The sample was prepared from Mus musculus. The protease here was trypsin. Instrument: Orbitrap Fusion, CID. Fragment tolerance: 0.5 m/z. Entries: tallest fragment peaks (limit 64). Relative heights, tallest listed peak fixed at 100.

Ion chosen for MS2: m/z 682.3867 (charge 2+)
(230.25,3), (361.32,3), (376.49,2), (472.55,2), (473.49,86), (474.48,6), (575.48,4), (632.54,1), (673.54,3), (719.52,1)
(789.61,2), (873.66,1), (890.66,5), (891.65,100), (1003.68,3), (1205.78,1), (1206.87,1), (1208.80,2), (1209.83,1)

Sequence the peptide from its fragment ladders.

Precursor m/z = 682.3867, charge = 2+, neutral mass = 1362.759 Da.

Here is the y series, read from the C-terminus and starting from water plus a proton (19.018):
y1 376.49: +357.47 = K(+229.16)
y2 473.49: +97.00 = P
y ion 789.61: +316.12 = possibly C(+57.02) + R (order not shown)
y ion 890.66: +101.05 = T
y ion 1003.68: +113.02 = L/I
The gap from the last y ion to the whole peptide (MH+) is 360.09, which corresponds to M with the terminal +229.16

b ladder from the N-terminus, baseline proton = 1.007:
b1 361.32: +360.31 = M with the terminal +229.16
b2 474.48: +113.16 = L/I
b3 575.48: +101.00 = T
b4 632.54: +57.06 = G
b5 719.52: +86.98 = S
b7 891.65: +172.13 = possibly A + T, or D + G (order not shown)
Final b -> MH+ less water: 454.11 = possibly K(+229.16) + P (order not shown)

Reading, N- to C-terminus: (+229.16)-MLTGS[172.13 Da]PK(+229.16) (unresolved stretches are given as masses). I and L are not distinguished.

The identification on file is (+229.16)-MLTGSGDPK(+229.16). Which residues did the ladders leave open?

The gap of 172.13 is GD, calculated 172.048.
Whole peptide: calculated 1362.758 Da, measured 1362.759.

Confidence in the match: 99%
Assigned peaks: 361.32 = b1+; 376.49 = y1+; 473.49 = y2+; 474.48 = b2+; 575.48 = b3+; 632.54 = b4+; 673.54 = precursor-H2O++; 719.52 = b5+; 789.61 = y6+; 890.66 = y7+; 891.65 = b7+; 1003.68 = y8+